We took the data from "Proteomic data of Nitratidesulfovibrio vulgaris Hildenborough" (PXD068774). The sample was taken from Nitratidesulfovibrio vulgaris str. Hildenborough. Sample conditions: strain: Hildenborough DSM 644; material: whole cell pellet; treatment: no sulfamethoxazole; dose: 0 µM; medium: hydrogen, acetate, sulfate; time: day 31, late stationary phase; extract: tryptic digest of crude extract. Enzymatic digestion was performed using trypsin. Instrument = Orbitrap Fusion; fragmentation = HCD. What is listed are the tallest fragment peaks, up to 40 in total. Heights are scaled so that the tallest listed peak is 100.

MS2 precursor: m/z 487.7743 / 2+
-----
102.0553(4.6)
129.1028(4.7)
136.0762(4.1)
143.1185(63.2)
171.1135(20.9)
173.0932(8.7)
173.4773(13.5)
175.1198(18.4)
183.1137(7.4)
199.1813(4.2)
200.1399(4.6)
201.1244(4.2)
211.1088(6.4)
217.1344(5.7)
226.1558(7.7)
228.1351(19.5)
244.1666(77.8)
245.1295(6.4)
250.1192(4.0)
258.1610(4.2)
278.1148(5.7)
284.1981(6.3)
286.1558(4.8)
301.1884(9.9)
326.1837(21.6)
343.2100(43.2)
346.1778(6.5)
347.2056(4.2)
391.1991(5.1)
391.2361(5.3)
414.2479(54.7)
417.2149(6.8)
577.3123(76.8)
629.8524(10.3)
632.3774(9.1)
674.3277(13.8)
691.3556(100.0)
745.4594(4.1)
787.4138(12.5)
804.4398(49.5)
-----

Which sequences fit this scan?
GILNYAPAR
Certainty: 99%
Next best: none

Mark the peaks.
175.12	y1 +R
343.21	y3 +PA
414.25	y4 +A
577.31	y5 +Y
691.36	y6 +N
346.18	y6++
804.44	y7 +L
171.11	b2 +GI
284.20	b3 +L
326.18	y3-NH3
674.33	y6-NH3
787.41	y7-NH3
143.12	a2
200.14	internal LN-CO
228.14	internal LN
250.12	internal NY-CO
278.11	internal NY
391.20	internal LNY
136.08	imm Y

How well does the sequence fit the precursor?
Referenced to the computed m/z of 487.7745, the error is -0.5 ppm.

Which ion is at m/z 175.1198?
m/z 175.1198 is due to y1, that is, the last residue (R), charge 1+.